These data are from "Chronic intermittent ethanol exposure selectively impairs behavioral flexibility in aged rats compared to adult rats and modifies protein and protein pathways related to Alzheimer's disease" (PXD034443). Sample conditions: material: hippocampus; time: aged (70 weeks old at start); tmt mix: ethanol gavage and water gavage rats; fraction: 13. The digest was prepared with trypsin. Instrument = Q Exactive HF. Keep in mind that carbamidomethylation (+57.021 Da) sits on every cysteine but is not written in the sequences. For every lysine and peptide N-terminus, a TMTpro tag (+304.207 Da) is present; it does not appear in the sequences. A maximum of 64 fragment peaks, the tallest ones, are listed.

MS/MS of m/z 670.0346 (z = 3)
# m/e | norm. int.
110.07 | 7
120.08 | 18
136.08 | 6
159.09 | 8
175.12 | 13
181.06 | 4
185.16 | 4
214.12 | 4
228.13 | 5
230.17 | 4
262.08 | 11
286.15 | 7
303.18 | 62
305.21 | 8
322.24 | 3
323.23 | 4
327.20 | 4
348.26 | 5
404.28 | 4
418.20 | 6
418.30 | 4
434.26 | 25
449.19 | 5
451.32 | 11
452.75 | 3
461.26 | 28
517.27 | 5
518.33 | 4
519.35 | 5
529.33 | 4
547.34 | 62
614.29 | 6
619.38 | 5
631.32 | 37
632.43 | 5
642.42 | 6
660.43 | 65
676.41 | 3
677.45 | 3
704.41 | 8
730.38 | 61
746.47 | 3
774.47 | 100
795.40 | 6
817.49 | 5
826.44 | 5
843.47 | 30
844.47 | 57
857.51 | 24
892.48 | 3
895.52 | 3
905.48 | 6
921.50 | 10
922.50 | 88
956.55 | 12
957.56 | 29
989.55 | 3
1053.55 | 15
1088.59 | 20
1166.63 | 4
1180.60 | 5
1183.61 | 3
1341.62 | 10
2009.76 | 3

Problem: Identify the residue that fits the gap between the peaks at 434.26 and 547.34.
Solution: Observed difference: 113.08. Matching residue: leucine or isoleucine (L/I). Residue mass: 113.08.

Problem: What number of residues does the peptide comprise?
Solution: The peptide has 14 residues.

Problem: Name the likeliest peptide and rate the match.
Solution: ELINM(ox)MLLVNVDQR
Certainty: 99%

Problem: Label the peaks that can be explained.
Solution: 175.12 = y1+, 303.18 = y2+, 418.20 = y3+, 517.27 = y4+, 631.32 = y5+, 730.38 = y6+, 843.47 = y7+, 956.55 = y8+, 434.26 = b1+, 547.34 = b2+, 660.43 = b3+, 774.47 = b4+, 921.50 = b5+, 286.15 = y2-NH3+, 614.29 = y5-NH3+, 826.44 = y7-NH3+, 529.33 = b2-H2O+, 642.42 = b3-H2O+, 857.51 = b5-CH4SO+, 519.35 = a2+, 632.43 = a3+, 746.47 = a4+, 214.12 = internal-VN, 228.13 = internal-IN, 262.08 = internal-NM(ox), 327.20 = internal-LVN, 305.21 = tag ion

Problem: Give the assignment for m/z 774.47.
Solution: The annotation at m/z 774.47 is b4+, which stands for the first 4 residues (ELIN), charge 1+.

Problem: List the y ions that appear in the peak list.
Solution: y1, y2, y3, y4, y5, y6, y7 and y8.

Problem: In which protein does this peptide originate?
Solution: Serine/threonine-protein kinase DCLK1 (Dclk1, O08875), residues 315 to 328 (not unique: other genes encoding it, 1).